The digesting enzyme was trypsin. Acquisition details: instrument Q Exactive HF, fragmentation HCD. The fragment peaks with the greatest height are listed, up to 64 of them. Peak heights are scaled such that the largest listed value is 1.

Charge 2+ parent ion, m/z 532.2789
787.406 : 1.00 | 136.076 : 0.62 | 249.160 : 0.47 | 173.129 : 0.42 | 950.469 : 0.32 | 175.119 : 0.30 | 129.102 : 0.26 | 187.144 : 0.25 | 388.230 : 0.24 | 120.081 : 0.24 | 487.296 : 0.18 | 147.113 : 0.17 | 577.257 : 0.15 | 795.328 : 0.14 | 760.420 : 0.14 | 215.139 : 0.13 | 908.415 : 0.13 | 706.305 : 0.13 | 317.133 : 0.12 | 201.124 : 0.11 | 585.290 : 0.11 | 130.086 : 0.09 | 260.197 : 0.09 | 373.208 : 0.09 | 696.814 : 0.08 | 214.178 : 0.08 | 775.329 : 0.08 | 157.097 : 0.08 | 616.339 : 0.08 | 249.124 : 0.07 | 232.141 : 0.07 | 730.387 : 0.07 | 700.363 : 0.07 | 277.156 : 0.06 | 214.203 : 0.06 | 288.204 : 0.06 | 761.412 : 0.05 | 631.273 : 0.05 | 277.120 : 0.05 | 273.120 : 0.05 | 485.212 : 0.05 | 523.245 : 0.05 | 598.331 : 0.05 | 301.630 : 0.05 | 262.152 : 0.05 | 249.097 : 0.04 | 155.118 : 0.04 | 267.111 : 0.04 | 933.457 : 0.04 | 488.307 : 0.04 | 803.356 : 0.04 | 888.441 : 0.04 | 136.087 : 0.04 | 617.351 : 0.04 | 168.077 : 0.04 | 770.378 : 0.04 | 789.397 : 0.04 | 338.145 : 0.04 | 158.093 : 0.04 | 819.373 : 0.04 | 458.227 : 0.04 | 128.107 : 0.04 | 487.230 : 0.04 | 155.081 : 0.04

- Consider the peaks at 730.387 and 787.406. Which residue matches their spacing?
  Spacing 57.019 -> glycine (G), residue mass 57.021.

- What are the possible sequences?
  IYGNEVGVGR
Confidence: near certain

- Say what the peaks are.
  129.102 is int. VG-CO | 136.076 is imm Y | 157.097 is int. VG | 158.093 is y1-NH3 | 175.119 is y1 | 232.141 is y2 | 249.160 is a2 | 277.156 is b2 | 388.230 is y4 | 487.296 is y5 | 577.257 is b5 | 598.331 is y6-H2O | 616.339 is y6 | 730.387 is y7 | 770.378 is y8-NH3 | 787.406 is y8 | 933.457 is y9-NH3 | 950.469 is y9

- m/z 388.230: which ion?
  The ion observed at m/z 388.230 is y4. It represents the last 4 residues (GVGR), charge 1+.

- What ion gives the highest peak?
  The ion at m/z 787.406 is y8, corresponding to the last 8 residues (GNEVGVGR), charge 1+.

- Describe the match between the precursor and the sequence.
  Calculation gives m/z 532.2802, hence an error of -2.4 ppm.

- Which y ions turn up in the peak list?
  y1, y2, y4, y5, y6, y7, y8 and y9.